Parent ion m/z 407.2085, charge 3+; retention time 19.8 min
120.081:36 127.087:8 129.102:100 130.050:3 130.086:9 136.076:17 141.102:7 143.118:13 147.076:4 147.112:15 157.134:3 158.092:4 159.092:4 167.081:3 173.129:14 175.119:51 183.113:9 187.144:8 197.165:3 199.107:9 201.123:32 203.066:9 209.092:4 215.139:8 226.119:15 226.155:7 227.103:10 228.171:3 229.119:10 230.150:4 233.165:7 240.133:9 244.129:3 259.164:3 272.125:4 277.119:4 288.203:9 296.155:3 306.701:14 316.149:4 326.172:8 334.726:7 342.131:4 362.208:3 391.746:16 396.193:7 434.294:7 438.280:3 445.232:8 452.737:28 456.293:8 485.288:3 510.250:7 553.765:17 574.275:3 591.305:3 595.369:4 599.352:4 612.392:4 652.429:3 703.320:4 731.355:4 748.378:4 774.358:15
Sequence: ISDIAEEMRR
Reliability: firm
Not ruled out: -
Modifications: none | Elemental formula: C49H86N16O18S | Calculated mass: 1218.6027 Da | Precursor mass error: +0.8 ppm | Share of listed intensity explained: 32% | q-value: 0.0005 | Neutral mass: 1218.604 Da | Order taken from the database: A5-E6, E7-R9
Peak annotations:
  175.119 y1
  591.305 y4
  296.155 y4++
  396.193 y6++
  452.737 y7++
  510.250 y8++
  553.765 y9++
  201.123 b2
  316.149 b3
  158.092 y1-NH3
  445.232 y3-NH3
  574.275 y4-NH3
  703.320 y5-NH3
  774.358 y6-NH3
  183.113 b2-H2O
  173.129 a2

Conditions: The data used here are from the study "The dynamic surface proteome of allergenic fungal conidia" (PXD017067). Live conidia washed in ammonium bicarbonate, shaved with trypsin for 5 min, filtered and dried; secreted proteins purified by C4 SPE and digested. Nano-RSLC C18 reversed-phase, Q Exactive Plus/HF, positive mode, Top10 DDA with HCD. Sample details: organism: Alternaria alternata; material: resting conidia. Digestion was done with trypsin.